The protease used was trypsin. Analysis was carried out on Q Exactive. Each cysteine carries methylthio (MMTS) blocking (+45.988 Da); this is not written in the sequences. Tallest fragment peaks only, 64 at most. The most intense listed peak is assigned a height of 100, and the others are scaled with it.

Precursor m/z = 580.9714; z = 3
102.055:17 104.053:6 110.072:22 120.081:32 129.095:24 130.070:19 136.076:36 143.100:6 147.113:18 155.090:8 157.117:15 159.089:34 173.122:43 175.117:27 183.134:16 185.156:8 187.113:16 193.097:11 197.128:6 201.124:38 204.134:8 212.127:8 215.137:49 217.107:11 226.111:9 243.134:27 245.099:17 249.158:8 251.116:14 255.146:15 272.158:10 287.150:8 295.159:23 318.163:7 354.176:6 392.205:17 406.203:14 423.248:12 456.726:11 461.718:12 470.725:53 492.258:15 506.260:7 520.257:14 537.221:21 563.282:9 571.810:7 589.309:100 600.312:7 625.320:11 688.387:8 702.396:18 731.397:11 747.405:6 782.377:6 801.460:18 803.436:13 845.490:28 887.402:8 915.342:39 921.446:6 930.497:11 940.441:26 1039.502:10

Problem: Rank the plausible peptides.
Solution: FRPHSWEVLPGYPR, 0.99

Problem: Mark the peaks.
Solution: 589.31 y(5), 470.73 b(7)++, 136.08 Y immonium, 159.09 W immonium, 120.08 F immonium, 175.12 y(1), 940.44 b(7), 295.16 y(5)++, 110.07 H immonium, 702.40 y(6), 801.46 y(7), 102.06 E immonium, 492.26 y(4), 255.15 y(2)-NH3, 406.20 b(6)++, 520.26 b(8)++, 461.72 b(7)-H2O++, 625.32 b(5), 930.50 y(8), 1039.50 b(8), 287.15 b(2)-NH3

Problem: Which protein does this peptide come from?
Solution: Hemopexin (A0A8V0X997), residues 227 to 240 (not unique: other genes encoding it, 1).